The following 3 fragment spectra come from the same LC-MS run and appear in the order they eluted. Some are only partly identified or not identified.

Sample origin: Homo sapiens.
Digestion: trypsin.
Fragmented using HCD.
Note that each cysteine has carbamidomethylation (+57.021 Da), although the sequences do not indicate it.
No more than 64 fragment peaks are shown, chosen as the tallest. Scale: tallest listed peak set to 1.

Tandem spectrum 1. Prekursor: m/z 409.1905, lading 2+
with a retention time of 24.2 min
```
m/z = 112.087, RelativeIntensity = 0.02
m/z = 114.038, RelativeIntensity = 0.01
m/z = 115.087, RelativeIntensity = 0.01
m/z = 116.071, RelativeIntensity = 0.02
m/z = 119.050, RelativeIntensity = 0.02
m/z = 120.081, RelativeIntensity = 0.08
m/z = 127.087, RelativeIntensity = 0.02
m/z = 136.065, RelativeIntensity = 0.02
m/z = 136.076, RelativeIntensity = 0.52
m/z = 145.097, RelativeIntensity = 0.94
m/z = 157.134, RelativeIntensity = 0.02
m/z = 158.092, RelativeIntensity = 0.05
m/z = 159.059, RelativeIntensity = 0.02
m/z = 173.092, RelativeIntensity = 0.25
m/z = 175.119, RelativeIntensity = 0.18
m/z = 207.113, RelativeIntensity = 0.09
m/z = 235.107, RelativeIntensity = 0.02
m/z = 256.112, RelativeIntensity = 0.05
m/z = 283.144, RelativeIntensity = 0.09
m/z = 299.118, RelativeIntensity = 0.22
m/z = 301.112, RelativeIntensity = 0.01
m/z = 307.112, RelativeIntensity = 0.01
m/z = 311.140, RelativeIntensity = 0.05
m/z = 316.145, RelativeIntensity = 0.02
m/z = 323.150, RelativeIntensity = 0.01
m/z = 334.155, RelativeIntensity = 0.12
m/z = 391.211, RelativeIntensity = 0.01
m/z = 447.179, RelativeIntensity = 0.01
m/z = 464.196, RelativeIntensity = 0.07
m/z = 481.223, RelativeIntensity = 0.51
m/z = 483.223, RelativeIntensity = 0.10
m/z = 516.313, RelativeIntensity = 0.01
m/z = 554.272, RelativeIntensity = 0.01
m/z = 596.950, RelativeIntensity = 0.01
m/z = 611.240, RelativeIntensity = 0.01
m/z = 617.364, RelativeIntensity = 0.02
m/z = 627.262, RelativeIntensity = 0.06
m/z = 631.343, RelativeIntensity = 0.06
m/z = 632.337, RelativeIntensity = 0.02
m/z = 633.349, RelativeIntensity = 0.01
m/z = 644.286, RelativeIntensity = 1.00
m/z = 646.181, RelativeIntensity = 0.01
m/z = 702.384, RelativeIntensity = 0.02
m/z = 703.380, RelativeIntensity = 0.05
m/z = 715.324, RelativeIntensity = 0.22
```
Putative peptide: TAYFCR (confidence 0.60)
Labelled peaks: 112.087 is R-NH3 immonium | 120.081 is F immonium | 136.076 is Y immonium | 145.097 is a2 | 158.092 is y1-NH3 | 173.092 is b2 | 175.119 is y1 | 207.113 is AY-CO internal | 235.107 is AY internal | 283.144 is YF-CO internal | 311.140 is YF internal | 323.150 is y4(2+) | 483.223 is b4

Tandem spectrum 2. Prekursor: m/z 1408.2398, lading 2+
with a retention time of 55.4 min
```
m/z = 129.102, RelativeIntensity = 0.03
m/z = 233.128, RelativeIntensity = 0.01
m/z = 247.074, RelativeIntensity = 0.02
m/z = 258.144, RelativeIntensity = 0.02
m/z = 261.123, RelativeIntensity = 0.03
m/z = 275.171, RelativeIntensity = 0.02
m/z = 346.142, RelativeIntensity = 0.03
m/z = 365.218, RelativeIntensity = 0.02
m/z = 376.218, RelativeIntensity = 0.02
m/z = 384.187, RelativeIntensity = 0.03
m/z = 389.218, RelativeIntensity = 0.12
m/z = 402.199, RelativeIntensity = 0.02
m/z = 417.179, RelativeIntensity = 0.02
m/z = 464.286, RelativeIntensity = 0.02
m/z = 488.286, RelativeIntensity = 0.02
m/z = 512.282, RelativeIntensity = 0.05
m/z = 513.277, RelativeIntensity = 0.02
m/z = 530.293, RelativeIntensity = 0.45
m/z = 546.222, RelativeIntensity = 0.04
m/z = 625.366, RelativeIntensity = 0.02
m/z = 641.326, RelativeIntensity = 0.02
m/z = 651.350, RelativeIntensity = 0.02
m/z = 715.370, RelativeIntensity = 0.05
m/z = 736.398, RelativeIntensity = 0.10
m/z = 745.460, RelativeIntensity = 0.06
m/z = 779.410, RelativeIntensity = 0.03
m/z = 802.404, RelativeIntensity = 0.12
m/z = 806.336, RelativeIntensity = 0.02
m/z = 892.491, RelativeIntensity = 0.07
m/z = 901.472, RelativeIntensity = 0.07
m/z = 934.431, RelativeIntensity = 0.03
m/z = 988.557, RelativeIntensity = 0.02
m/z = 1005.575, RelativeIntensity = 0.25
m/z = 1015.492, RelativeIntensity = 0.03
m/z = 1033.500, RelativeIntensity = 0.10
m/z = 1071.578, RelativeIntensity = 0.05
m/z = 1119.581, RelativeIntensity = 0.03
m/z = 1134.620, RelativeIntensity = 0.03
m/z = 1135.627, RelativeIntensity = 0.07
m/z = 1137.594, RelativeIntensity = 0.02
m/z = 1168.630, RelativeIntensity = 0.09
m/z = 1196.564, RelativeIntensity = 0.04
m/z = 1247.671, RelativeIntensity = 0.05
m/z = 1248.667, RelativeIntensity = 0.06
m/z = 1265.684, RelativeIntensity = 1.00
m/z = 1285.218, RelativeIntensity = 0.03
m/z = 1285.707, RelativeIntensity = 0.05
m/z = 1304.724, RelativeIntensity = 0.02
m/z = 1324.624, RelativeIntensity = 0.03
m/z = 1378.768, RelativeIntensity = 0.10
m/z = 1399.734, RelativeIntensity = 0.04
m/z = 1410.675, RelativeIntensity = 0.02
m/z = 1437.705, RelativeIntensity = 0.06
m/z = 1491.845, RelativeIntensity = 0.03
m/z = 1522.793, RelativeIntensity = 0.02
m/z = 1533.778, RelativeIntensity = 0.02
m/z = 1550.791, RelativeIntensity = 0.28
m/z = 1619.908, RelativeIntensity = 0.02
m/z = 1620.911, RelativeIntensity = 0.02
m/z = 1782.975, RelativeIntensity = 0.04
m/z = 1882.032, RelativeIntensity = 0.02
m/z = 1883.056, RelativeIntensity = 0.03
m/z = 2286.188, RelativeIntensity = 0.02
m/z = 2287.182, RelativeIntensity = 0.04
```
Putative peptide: MDVAEPYKVYQLLPPGIVSGQPGTQK (confidence 0.99)
Monoisotopic mass: 2814.4626 Da; Cleavages seen: 19 of 25; Taxon: Homo sapiens
Labelled peaks: 129.102 is y1-H2O | 233.128 is PY-CO internal | 247.074 is b2 | 258.144 is y2-NH3 | 261.123 is PY internal | 275.171 is y2 | 346.142 is b3 | 365.218 is LPPG internal | 376.218 is y3 | 384.187 is QPGT internal | 389.218 is PYK internal | 417.179 is b4 | 464.286 is PPGIV internal | 488.286 is PYKV internal | 512.282 is y5-H2O | 530.293 is y5 | 546.222 is b5 | 641.326 is y6-NH3 | 651.350 is PYKVY internal | 715.370 is y7 | 779.410 is PYKVYQ internal | 802.404 is y8 | 806.336 is b7 | 901.472 is y9 | 934.431 is b8 | 1005.575 is y19(2+) | 1015.492 is b9-H2O | 1033.500 is b9 | 1071.578 is y11 | 1135.627 is y21(2+) | 1168.630 is y12 | 1196.564 is b10 | 1247.671 is y13-H2O | 1248.667 is y13-NH3 | 1265.684 is y13 | 1324.624 is b11 | 1378.768 is y14 | 1399.734 is p-NH3(2+) | 1437.705 is b12 | 1491.845 is y15 | 1522.793 is a13 | 1550.791 is b13 | 1619.908 is y16 | 1620.911 is y16 M+1 | 1782.975 is y17 | 1882.032 is y18 | 2286.188 is b21 | 2287.182 is b21 M+1

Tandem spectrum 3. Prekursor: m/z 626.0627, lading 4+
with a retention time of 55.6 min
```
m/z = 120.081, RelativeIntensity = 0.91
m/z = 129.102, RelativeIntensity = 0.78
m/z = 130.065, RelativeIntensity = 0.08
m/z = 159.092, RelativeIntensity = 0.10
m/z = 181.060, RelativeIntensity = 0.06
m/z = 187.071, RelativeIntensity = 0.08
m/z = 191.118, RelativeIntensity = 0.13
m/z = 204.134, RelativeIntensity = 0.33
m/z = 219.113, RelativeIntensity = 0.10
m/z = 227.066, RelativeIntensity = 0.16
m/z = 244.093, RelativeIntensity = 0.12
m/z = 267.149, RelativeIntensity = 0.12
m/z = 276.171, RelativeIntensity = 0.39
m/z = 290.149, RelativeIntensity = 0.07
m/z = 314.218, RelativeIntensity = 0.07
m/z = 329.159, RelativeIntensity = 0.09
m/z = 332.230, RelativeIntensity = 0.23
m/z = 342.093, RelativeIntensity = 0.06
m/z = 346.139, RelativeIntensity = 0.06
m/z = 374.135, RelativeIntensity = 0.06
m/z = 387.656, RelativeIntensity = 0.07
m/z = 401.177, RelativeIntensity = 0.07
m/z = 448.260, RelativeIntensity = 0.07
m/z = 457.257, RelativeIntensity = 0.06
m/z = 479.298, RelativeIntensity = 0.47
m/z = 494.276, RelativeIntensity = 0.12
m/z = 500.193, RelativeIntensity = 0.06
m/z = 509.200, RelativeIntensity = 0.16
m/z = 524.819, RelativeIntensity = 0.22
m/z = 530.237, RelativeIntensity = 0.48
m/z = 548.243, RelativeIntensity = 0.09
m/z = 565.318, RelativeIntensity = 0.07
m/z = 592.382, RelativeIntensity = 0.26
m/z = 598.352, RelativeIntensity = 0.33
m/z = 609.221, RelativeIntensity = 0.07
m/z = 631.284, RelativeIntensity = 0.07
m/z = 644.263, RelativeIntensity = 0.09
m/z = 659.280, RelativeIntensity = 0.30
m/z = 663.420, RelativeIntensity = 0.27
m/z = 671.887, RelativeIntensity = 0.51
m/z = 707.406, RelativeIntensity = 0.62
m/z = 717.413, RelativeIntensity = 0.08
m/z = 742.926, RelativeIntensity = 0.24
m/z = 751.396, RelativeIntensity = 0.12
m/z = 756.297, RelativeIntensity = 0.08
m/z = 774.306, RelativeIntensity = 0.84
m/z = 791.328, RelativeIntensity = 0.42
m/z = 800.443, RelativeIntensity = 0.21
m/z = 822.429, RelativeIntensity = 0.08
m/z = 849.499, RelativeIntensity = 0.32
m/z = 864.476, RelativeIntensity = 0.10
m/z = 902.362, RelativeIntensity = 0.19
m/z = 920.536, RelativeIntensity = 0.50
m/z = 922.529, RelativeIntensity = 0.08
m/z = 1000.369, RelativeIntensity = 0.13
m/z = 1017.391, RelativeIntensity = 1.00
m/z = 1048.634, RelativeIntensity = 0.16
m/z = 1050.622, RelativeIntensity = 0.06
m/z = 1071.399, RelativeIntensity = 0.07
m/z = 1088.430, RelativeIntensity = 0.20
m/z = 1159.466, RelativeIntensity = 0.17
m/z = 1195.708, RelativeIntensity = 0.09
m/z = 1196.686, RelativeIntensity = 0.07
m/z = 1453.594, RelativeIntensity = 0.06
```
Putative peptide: (pyro)-QDFREDQDAAFFKAWAIFKGK (confidence 0.99)
Monoisotopic mass: 2500.2175 Da; Cleavages seen: 18 of 20; Taxon: Homo sapiens
Labelled peaks: 120.081 is F immonium | 129.102 is y1-H2O | 159.092 is W immonium | 187.071 is DA internal | 191.118 is AF-CO internal | 204.134 is y2 | 219.113 is AF internal | 227.066 is b2 | 244.093 is DQ internal | 276.171 is FK internal | 290.149 is AAF internal | 314.218 is y3-H2O | 329.159 is AWA internal | 332.230 is y3 | 346.139 is a3 | 374.135 is b3 | 387.656 is b6(2+) | 401.177 is RED internal | 448.260 is y11(3+) | 457.257 is KAWA internal | 479.298 is y4 | 494.276 is AFFK internal | 500.193 is b8-H2O(2+) | 509.200 is b8(2+) | 524.819 is y9(2+) | 530.237 is b4 | 548.243 is DFRE internal | 592.382 is y5 | 598.352 is y10(2+) | 631.284 is a5 | 659.280 is b5 | 663.420 is y6 | 671.887 is y11(2+) | 707.406 is y12(2+) | 742.926 is y13(2+) | 756.297 is b6-H2O | 774.306 is b6 | 800.443 is y14(2+) | 849.499 is y7 | 864.476 is y15(2+) | 902.362 is b7 | 920.536 is y8 | 1000.369 is b8-NH3 | 1017.391 is b8 | 1048.634 is y9 | 1071.399 is b9-NH3 | 1088.430 is b9 | 1159.466 is b10 | 1195.708 is y10 | 1453.594 is b12